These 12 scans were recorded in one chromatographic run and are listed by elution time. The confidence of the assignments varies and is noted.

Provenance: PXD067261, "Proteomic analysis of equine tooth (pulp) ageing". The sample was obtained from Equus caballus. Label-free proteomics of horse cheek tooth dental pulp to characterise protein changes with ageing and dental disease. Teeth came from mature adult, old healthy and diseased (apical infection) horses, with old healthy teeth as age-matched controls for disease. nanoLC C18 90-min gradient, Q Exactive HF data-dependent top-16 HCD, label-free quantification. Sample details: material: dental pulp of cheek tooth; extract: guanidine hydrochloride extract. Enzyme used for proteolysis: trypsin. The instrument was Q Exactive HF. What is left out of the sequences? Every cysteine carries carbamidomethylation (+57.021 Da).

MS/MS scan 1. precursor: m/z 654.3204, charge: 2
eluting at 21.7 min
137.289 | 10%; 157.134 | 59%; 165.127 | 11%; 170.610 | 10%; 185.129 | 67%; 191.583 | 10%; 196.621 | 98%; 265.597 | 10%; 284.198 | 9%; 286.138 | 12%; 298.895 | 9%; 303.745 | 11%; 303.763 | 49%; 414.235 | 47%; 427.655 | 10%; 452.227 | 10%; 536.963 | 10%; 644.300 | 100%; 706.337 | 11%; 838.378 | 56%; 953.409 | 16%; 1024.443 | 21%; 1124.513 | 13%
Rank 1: ALVADGHPENER, highly likely, 90%
Mods: none
Molecular formula: C54H86N18O20
Calculated mass: 1306.6266 Da
Precursor mass error: -0.3 ppm
Intensity explained: 51%
Bond coverage: 5 of 11
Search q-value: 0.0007
Protein's organism: Equus caballus
Observed mass: 1306.626 Da
What each peak is: {"644.300": "y5", "838.378": "y7", "953.409": "y8", "1024.443": "y9", "185.129": "b2", "284.198": "b3", "157.134": "a2", "286.138": "int VAD"}

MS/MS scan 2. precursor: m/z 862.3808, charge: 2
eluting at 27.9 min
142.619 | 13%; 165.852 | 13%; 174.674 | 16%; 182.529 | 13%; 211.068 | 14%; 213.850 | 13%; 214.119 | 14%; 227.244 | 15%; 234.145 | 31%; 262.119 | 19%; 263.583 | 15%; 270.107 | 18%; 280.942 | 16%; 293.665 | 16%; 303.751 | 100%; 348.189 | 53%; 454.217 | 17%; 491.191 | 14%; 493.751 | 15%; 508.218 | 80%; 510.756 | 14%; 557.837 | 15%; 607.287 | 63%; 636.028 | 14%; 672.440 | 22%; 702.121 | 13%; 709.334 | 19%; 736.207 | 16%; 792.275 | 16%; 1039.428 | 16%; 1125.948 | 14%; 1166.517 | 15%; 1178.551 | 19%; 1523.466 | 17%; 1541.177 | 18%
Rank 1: FNM[Oxidation]HGDANTIVCNSK, highly likely, 90%
Mods: oxidation on M3
Molecular formula: C70H110N22O25S2
Calculated mass: 1722.7454 Da
Precursor mass error: +1.0 ppm
Intensity explained: 35%
Bond coverage: 6 of 14
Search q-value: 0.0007
Observed mass: 1722.747 Da
What each peak is: {"234.145": "y2", "348.189": "y3", "508.218": "y4", "607.287": "y5", "1178.551": "y11", "262.119": "b2", "491.191": "y4-NH3"}

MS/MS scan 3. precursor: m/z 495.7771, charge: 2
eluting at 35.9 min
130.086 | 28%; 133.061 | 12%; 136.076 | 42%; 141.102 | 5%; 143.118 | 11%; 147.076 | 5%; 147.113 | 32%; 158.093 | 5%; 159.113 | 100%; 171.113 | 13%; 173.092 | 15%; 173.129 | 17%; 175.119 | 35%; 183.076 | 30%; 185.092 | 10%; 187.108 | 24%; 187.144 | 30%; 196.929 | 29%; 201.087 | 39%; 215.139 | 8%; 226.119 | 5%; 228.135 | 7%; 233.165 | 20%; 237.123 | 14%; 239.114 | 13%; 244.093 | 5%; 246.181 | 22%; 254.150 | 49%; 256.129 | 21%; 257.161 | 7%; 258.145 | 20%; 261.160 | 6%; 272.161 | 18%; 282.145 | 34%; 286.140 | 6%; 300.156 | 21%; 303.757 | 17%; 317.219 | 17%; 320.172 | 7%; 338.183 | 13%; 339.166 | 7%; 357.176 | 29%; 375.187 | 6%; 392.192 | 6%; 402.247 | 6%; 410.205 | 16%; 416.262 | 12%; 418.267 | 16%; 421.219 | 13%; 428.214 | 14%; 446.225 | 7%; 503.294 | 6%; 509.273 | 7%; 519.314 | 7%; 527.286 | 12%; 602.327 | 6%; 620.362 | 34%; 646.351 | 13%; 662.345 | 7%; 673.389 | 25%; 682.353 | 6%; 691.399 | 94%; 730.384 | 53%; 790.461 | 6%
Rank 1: [Acetyl]-ASVATTTAVK, almost certain, 99%
Mods: acetylation on the N-terminus
Molecular formula: C42H75N11O16
Calculated mass: 989.5393 Da
Precursor mass error: +0.3 ppm
Intensity explained: 38%
Bond coverage: 8 of 9
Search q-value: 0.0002
Protein's organism: Equus caballus
Observed mass: 989.540 Da
What each peak is: {"147.113": "y1", "246.181": "y2", "317.219": "y3", "418.267": "y4", "519.314": "y5", "620.362": "y6", "691.399": "y7", "790.461": "y8", "201.087": "b2", "300.156": "b3", "130.086": "y1-NH3", "673.389": "y7-H2O", "183.076": "b2-H2O", "282.145": "b3-H2O", "173.092": "a2", "272.161": "a3", "258.145": "int SVA", "375.187": "int ATTT"}

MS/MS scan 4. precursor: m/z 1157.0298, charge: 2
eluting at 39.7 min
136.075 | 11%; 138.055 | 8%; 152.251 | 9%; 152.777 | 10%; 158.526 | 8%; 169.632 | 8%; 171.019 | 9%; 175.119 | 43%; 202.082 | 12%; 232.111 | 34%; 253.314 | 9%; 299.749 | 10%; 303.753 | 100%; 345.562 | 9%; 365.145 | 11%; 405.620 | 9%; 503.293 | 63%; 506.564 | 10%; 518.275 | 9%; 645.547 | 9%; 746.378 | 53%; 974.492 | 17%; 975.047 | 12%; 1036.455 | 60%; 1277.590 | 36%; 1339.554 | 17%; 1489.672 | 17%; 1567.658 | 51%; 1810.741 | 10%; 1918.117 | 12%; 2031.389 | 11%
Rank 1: SNYATMRPDSTDIDQDTINR, highly likely, 90%
Mods: none
Molecular formula: C93H149N29O38S
Calculated mass: 2312.0339 Da
Precursor mass error: +4.8 ppm
Intensity explained: 58%
Bond coverage: 8 of 19
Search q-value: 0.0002
Protein's organism: Equus caballus
Observed mass: 2312.045 Da
What each peak is: {"175.119": "y1", "503.293": "y4", "746.378": "y6", "974.492": "y8", "1277.590": "y11", "1489.672": "y13", "202.082": "b2", "365.145": "b3", "1036.455": "b9", "1339.554": "b12", "1567.658": "b14", "1810.741": "b16", "136.075": "immonium Y"}

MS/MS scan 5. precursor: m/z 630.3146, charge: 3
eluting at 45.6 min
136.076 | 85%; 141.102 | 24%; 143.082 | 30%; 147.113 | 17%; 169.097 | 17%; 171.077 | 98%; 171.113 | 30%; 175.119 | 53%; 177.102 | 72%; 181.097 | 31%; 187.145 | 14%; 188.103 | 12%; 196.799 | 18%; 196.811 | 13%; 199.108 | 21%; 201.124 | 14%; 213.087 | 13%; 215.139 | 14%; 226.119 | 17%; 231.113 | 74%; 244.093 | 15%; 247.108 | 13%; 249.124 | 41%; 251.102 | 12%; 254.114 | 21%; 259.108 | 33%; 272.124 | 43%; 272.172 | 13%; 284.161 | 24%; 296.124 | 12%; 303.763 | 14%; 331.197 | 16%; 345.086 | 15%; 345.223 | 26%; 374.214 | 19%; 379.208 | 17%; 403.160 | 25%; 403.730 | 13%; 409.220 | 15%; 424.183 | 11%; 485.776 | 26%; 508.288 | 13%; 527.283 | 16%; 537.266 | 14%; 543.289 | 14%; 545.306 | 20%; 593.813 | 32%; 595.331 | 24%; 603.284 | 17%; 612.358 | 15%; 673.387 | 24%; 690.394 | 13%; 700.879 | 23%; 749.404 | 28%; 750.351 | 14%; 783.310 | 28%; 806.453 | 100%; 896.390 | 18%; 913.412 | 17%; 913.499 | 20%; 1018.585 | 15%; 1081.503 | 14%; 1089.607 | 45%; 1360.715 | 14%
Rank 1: EFDPTITDASLSPPSRR, highly likely, 90%
Mods: none
Molecular formula: C81H129N23O29
Calculated mass: 1887.9327 Da
Precursor mass error: -5.7 ppm
Intensity explained: 18%
Bond coverage: 7 of 16
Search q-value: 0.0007
Protein's organism: Equus caballus
Observed mass: 1887.922 Da
What each peak is: {"175.119": "y1", "612.358": "y5", "485.776": "y9++", "543.289": "y10++", "593.813": "y11++", "700.879": "y13++", "749.404": "y14++", "595.331": "y5-NH3", "259.108": "b2-H2O", "249.124": "a2"}

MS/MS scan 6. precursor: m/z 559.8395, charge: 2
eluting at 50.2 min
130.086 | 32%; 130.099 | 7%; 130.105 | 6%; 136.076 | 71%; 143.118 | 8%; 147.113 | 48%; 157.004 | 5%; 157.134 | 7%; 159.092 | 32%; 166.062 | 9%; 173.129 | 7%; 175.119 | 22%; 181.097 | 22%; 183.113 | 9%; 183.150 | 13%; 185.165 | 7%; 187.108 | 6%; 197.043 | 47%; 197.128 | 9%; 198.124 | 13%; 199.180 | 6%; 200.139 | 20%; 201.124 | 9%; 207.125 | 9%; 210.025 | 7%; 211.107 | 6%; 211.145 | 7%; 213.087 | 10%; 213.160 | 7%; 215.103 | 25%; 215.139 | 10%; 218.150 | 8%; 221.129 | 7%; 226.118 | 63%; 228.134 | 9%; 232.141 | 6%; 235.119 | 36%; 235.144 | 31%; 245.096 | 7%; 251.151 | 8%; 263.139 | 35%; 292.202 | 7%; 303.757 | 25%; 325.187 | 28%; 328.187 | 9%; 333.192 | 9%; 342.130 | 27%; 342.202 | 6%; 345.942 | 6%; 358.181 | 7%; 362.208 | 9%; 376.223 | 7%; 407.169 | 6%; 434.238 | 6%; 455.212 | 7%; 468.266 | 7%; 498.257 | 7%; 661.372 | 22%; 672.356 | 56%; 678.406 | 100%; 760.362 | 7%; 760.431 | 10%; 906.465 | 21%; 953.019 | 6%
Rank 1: VDLLPLHVGR, almost certain, 99%
Mods: none
Molecular formula: C51H87N15O13
Calculated mass: 1117.6608 Da
Precursor mass error: +3.3 ppm
Intensity explained: 16%
Bond coverage: 6 of 9
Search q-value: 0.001
Protein's organism: Equus caballus
Observed mass: 1117.664 Da
What each peak is: {"175.119": "y1", "232.141": "y2", "468.266": "y4", "678.406": "y6", "215.103": "b2", "328.187": "b3", "187.108": "a2"}

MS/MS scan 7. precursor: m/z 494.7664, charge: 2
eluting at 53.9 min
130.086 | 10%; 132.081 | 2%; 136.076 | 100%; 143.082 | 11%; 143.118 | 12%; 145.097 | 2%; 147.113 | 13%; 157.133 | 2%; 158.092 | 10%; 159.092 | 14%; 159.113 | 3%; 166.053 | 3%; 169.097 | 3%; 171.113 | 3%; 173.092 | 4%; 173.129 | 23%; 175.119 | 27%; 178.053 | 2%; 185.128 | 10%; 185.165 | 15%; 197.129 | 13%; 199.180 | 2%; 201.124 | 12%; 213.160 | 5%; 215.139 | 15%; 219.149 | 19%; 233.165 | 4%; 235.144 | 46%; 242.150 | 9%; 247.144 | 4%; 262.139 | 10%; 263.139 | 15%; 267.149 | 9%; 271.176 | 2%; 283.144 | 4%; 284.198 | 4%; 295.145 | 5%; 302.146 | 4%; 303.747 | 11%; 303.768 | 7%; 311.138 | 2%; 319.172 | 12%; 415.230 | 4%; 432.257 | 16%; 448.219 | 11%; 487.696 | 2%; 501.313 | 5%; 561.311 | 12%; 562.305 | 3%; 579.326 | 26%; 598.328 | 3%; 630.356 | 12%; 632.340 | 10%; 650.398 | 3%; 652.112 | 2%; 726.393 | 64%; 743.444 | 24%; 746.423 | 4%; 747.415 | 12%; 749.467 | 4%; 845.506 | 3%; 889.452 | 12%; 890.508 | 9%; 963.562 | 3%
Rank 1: VYFFIGSR, almost certain, 99%
Mods: none
Molecular formula: C49H69N11O11
Calculated mass: 987.5178 Da
Precursor mass error: +0.4 ppm
Intensity explained: 53%
Bond coverage: 6 of 7
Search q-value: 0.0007
Protein's organism: Equus caballus
Observed mass: 987.518 Da
What each peak is: {"175.119": "y1", "319.172": "y3", "432.257": "y4", "579.326": "y5", "726.393": "y6", "889.452": "y7", "263.139": "b2", "158.092": "y1-NH3", "302.146": "y3-NH3", "415.230": "y4-NH3", "561.311": "y5-H2O", "235.144": "a2", "143.118": "int IG-CO", "171.113": "int IG", "267.149": "int FF-CO", "283.144": "int YF-CO", "295.145": "int FF", "311.138": "int YF", "136.076": "immonium Y"}

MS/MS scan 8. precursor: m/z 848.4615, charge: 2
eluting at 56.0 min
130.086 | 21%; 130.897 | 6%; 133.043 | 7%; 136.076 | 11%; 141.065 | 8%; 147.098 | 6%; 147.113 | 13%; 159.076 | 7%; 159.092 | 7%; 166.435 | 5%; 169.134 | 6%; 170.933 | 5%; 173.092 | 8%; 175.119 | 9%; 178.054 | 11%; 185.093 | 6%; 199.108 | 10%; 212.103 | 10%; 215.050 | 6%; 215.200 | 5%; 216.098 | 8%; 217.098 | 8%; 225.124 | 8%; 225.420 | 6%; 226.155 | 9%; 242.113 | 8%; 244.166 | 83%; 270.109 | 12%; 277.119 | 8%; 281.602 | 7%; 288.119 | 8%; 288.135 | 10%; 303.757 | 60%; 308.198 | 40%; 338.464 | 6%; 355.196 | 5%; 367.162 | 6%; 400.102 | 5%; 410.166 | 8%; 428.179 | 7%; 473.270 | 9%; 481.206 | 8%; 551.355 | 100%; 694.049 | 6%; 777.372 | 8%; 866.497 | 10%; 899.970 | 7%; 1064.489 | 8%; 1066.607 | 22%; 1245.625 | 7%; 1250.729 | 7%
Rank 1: ADTASALTVDVTPPIPK, highly likely, 90%
Mods: none
Molecular formula: C75H126N18O26
Calculated mass: 1694.9091 Da
Precursor mass error: -0.4 ppm
Intensity explained: 53%
Bond coverage: 7 of 16
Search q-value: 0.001
Protein's organism: Equus caballus
Observed mass: 1694.908 Da
What each peak is: {"147.113": "y1", "244.166": "y2", "551.355": "y5", "866.497": "y8", "1066.607": "y10", "1250.729": "y12", "288.119": "b3", "130.086": "y1-NH3", "226.155": "y2-H2O", "270.109": "b3-H2O", "428.179": "b5-H2O", "159.076": "a2", "173.092": "int TA", "199.108": "int TP", "308.198": "int PPI"}

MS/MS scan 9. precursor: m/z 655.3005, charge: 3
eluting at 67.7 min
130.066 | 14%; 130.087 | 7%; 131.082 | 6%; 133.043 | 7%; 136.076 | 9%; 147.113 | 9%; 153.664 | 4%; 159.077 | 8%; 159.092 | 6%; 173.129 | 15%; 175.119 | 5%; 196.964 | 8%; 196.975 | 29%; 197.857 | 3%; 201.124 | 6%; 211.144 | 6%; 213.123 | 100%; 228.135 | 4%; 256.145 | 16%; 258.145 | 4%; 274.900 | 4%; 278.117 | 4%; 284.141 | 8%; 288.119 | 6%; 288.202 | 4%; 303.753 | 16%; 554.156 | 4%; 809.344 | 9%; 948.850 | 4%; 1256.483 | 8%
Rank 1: SAECPGPAQEDNPWVLPP, about even, 60%
Observed mass: 1962.880 Da
What each peak is: {"213.123": "y2", "159.077": "b2", "288.119": "b3", "1256.483": "b12", "131.082": "a2", "211.144": "int LP", "256.145": "int PW-CO", "284.141": "int PW", "133.043": "immonium C(cam)", "159.092": "immonium W"}

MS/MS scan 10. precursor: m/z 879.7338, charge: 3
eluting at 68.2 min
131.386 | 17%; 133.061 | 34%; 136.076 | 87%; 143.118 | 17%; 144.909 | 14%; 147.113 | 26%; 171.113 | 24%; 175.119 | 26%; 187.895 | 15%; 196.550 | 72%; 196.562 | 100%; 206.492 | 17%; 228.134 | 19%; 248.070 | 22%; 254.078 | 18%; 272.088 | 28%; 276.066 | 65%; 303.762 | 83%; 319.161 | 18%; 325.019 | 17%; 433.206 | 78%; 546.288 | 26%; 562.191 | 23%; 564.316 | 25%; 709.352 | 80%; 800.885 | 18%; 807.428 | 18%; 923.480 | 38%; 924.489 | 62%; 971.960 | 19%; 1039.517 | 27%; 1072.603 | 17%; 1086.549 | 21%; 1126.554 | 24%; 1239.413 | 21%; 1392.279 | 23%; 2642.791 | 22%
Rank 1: DCSQAMLNGDTTSGLYTIYLNGDK, highly likely, 90%
Mods: only the fixed ones
Molecular formula: C110H173N29O42S2
Calculated mass: 2636.1734 Da
Precursor mass error: +2.3 ppm
Intensity explained: 38%
Bond coverage: 9 of 23
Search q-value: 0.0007
Protein's organism: Equus caballus
Observed mass: 2636.180 Da
What each peak is: {"147.113": "y1", "319.161": "y3", "433.206": "y4", "546.288": "y5", "709.352": "y6", "923.480": "y8", "1086.549": "y9", "276.066": "b2", "562.191": "b5", "248.070": "a2", "136.076": "immonium Y"}

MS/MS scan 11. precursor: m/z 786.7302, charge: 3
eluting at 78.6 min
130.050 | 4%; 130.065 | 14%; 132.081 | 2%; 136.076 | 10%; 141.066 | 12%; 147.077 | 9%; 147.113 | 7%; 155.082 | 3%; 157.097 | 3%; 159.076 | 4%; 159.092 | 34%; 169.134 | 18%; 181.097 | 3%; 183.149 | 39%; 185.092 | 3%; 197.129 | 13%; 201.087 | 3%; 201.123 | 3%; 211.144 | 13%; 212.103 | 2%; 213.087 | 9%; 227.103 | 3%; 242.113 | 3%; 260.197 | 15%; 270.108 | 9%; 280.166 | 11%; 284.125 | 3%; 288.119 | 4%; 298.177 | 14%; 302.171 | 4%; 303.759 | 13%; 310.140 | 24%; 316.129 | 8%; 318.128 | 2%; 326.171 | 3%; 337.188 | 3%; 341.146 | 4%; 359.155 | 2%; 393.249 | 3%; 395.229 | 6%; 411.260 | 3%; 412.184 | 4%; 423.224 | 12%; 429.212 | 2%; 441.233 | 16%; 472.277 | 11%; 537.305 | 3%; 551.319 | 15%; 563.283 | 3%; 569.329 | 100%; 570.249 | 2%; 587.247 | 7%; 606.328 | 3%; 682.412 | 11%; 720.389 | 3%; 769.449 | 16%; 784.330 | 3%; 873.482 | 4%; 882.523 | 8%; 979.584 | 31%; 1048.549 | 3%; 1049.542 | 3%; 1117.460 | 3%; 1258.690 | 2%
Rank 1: GTEAAGTTMWEIMPISLPPDLK, almost certain, 99%
Mods: none
Molecular formula: C105H168N24O33S2
Calculated mass: 2357.1647 Da
Precursor mass error: +1.7 ppm
Intensity explained: 73%
Bond coverage: 11 of 21
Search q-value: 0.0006
Observed mass: 2357.169 Da
What each peak is: {"147.113": "y1", "260.197": "y2", "472.277": "y4", "569.329": "y5", "682.412": "y6", "769.449": "y7", "882.523": "y8", "979.584": "y9", "159.076": "b2", "288.119": "b3", "359.155": "b4", "551.319": "y5-H2O", "141.066": "b2-H2O", "270.108": "b3-H2O", "341.146": "b4-H2O", "412.184": "b5-H2O", "570.249": "b7-H2O", "1117.460": "b11-H2O", "183.149": "int PI-CO", "185.092": "int PD-CO", "201.087": "int EA", "201.123": "int IS", "211.144": "int PI", "213.087": "int PD", "280.166": "int PIS-H2O", "298.177": "int PIS", "310.140": "int PPD", "316.129": "int WE", "318.128": "int MW", "326.171": "int PDL", "395.229": "int SLPP", "411.260": "int PISL", "423.224": "int LPPD", "429.212": "int WEI", "159.092": "immonium W"}

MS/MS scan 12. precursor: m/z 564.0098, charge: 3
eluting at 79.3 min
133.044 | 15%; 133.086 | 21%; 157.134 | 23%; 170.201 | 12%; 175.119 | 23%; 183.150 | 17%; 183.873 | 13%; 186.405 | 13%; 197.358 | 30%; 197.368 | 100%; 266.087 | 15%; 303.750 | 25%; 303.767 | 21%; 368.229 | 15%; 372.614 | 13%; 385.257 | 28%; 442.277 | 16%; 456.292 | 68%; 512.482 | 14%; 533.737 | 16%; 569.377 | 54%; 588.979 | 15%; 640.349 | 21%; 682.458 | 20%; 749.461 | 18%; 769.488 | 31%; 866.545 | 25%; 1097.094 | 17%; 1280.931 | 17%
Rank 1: IAPLQGMLPSLLAPLR, highly likely, 90%
Mods: none
Molecular formula: C78H136N20O19S
Calculated mass: 1689.0011 Da
Precursor mass error: +3.8 ppm
Intensity explained: 43%
Bond coverage: 7 of 15
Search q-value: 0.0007
Protein's organism: Equus caballus
Observed mass: 1689.008 Da
What each peak is: {"175.119": "y1", "385.257": "y3", "456.292": "y4", "569.377": "y5", "682.458": "y6", "769.488": "y7", "866.545": "y8", "368.229": "y3-NH3", "157.134": "a2", "640.349": "int PLQGML"}